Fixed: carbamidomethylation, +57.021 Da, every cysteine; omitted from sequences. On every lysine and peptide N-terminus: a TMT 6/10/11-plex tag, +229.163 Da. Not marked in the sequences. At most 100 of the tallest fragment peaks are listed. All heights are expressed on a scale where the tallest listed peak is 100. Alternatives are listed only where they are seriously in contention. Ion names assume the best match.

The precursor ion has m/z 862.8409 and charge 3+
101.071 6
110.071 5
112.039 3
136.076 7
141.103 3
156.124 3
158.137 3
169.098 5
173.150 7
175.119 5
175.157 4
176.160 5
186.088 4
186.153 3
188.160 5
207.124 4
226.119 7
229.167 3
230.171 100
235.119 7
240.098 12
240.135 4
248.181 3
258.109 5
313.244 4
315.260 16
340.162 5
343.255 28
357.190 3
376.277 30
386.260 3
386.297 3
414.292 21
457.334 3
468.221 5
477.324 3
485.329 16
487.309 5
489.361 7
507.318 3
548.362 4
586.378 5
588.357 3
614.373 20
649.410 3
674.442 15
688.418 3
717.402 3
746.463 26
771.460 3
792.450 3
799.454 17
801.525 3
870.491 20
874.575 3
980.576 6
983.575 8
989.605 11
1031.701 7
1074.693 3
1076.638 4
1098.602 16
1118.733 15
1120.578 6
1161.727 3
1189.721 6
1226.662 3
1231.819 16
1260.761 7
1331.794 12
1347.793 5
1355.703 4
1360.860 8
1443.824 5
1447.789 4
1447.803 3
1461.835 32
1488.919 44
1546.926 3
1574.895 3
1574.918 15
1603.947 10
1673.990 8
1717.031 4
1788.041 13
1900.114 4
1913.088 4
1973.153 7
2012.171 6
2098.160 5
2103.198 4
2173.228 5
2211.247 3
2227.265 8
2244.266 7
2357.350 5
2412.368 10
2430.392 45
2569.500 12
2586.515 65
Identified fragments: 376.28 -> y1; 489.36 -> y2; 674.44 -> y4; 1031.70 -> y5; 1118.73 -> y6; 1231.82 -> y7; 1360.86 -> y8; 1488.92 -> y10; 1603.95 -> y11; 1717.03 -> y12; 1973.15 -> y15; 2173.23 -> y17; 2244.27 -> y18; 343.26 -> b1; 414.29 -> b2; 485.33 -> b3; 614.37 -> b4; 799.45 -> b6; 870.49 -> b7; 983.58 -> b8; 1098.60 -> b9; 1226.66 -> b11; 1355.70 -> b12; 1913.09 -> b15; 2098.16 -> b17; 2211.25 -> b18; 315.26 -> a1; 386.30 -> a2; 457.33 -> a3; 586.38 -> a4; 771.46 -> a6; 2586.52 -> p; 240.10 -> int(AEG-H2O); 258.11 -> int(AEG); 101.07 -> Imm-Q; 230.17 -> cleaved tag
Top candidate: LAAEGQAIDGAELSKGQLK - confident
PTMs: only the fixed ones; From protein: WD repeat-containing protein 37 (WDR37, Q9Y2I8); Protein positions: 90-108; Stretches of unproven order: G5-Q6, G10-A11, G16-Q17

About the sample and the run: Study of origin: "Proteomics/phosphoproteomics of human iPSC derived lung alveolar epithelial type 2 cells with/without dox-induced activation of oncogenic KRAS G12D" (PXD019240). The biological material was derived from Homo sapiens. The sample: strain: iPSC line with NKX2-1 GFP and SFTPC tdTomato reporters; material: iPSC-derived alveolar epithelial type 2 cells; genotype: doxycycline-inducible KRAS G12D in AAVS1; extract: whole proteome; tmt mix: doxycycline vs vehicle. The protein sample was treated with trypsin for digestion. Which instrument? Q Exactive HF-X. The peak lists were processed by MaxQuant, which moves fragments of known charge to their 1+ m/z.